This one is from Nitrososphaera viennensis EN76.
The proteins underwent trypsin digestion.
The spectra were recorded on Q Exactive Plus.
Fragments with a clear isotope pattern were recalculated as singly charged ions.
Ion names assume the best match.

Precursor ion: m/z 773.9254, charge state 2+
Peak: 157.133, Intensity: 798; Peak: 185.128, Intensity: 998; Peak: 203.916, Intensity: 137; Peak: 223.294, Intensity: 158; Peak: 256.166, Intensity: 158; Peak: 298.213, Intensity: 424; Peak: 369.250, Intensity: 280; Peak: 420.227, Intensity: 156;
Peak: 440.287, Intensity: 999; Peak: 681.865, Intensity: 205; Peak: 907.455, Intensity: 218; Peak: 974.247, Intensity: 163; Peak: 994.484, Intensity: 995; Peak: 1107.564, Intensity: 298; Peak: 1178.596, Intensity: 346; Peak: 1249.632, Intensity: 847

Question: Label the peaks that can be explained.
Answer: a2 157.133; b2 185.128; int IAA 256.166; b3 298.213; b4 369.250; b5 440.287; y13^2 681.865; y8 907.455; y9 994.484; y10 1107.564; y11 1178.596; y12 1249.632

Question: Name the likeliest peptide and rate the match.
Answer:
1) AIIAALSEEKTTGSR (99%)

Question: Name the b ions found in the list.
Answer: b2, b3, b4 and b5.

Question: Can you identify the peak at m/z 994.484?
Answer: m/z 994.484 is due to y9, that is, the last 9 residues (SEEKTTGSR), charge 1+.

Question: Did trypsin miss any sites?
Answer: 1 found, after K10.

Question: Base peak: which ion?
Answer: m/z 440.287 is identified as b5, representing the first 5 residues (AIIAA), charge 1+.